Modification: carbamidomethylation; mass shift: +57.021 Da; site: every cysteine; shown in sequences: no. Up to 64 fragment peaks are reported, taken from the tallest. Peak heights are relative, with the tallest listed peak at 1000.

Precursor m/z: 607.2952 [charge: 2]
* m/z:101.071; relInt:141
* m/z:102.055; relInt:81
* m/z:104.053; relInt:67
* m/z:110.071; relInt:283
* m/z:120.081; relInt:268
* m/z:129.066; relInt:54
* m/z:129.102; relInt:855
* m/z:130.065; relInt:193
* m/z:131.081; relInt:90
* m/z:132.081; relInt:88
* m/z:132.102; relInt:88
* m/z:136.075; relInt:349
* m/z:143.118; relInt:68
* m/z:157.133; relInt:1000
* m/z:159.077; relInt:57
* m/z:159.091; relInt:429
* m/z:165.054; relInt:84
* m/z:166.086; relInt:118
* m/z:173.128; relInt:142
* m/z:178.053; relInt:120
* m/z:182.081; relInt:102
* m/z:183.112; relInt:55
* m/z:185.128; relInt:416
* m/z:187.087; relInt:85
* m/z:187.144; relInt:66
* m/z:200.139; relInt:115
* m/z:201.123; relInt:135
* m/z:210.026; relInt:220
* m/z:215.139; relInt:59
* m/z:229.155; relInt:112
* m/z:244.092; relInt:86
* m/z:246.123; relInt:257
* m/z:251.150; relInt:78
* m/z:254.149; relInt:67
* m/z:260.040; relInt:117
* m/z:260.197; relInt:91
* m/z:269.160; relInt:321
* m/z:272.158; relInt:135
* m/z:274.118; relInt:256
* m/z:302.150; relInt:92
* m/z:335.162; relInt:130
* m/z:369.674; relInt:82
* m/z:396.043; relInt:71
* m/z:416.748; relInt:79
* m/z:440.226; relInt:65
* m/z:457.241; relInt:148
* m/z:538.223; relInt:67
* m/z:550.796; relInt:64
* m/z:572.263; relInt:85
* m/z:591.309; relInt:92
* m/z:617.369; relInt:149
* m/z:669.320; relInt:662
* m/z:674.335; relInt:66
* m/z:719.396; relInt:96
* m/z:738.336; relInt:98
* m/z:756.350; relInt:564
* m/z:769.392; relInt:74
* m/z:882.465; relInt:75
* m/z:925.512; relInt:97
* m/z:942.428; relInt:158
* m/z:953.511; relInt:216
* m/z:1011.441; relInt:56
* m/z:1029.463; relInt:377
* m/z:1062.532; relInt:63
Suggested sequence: AISWSPDSTHL (near certain)
Elemental formula: C54H80N14O18 | Monoisotopic mass: 1212.5775 Da | Precursor mass error: -1.4 ppm | Intensity explained: 56% | Backbone bonds with an ion: 8 of 10 | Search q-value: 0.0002 | Protein's organism: Homo sapiens | Order taken from the database: A1-I2, S8-T9
Annotation: 157.133 (a2), 669.320 (y6), 756.350 (y7), 159.091 (imm(W)), 185.128 (b2), 1029.463 (y9), 269.160 (y2), 110.071 (imm(H)), 246.123 (SW-CO internal), 274.118 (SW internal), 942.428 (y8), 457.241 (y4), 173.128 (IS-CO internal), 201.123 (IS internal), 272.158 (b3), 335.162 (y6^2+), 738.336 (y7-H2O), 132.102 (y1), 572.263 (y5), 369.674 (y7-H2O^2+), 251.150 (y2-H2O), 538.223 (PDSTH internal), 254.149 (b3-H2O), 440.226 (b4-H2O), 1011.441 (y9-H2O), 183.112 (IS-H2O internal)

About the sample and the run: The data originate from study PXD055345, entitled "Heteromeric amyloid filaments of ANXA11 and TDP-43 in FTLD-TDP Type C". Sample source (organism): Homo sapiens. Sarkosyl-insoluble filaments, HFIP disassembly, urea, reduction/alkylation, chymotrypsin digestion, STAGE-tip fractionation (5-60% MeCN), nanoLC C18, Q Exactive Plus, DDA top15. Sample conditions: material: prefrontal cortex, sarkosyl-insoluble filament extract; clinical group: FTLD-TDP type C; extract: sarkosyl-insoluble, chymotrypsin digest; fraction: 4. Digestion: chymotrypsin. Instrument: Q Exactive Plus; fragmentation: HCD.